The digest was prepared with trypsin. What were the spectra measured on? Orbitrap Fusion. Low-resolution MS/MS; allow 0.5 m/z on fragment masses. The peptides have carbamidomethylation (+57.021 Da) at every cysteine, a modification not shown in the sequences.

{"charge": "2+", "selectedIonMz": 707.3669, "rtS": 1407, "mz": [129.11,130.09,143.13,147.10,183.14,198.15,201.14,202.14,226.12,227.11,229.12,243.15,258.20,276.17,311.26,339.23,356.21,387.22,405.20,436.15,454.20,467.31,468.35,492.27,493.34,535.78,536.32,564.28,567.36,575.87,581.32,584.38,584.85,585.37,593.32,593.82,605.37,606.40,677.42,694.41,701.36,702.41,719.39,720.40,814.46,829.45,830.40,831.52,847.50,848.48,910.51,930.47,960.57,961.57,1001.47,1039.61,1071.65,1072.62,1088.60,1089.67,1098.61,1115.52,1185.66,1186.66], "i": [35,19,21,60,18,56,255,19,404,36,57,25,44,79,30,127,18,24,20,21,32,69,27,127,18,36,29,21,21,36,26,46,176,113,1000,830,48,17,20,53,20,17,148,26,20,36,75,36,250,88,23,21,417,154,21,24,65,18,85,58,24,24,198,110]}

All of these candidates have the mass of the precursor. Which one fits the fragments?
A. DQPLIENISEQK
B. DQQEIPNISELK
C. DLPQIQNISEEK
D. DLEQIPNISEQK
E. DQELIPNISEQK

Pick C, DLPQIQNISEEK.

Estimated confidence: 99%
Annotated peaks:
- y1 +K, 147.10
- y2 +E, 276.17
- y3 +E, 405.20
- y4 +S, 492.27
- y5 +I, 605.37
- y6 +N, 719.39
- y7 +Q, 847.50
- y8 +I, 960.57
- y9 +Q, 1088.60
- y10 +P, 1185.66
- y10²⁺, 593.32
- b2 +DL, 229.12
- b4 +PQ, 454.20
- b5 +I, 567.36
- y1-H2O, 129.11
- y2-H2O, 258.20
- y3-H2O, 387.22
- y6-H2O, 701.36
- y7-H2O, 829.45
- y7-NH3, 830.40
- y9-NH3, 1071.65
- b4-H2O, 436.15
- b6-H2O, 677.42
- a2, 201.14
- y4 isotope, 493.34
- y5 isotope, 606.40
- y6 isotope, 720.40
- y7-NH3 isotope, 831.52
- y7 isotope, 848.48
- y8 isotope, 961.57
- y9-NH3 isotope, 1072.62
- y9 isotope, 1089.67
- y10 isotope, 1186.66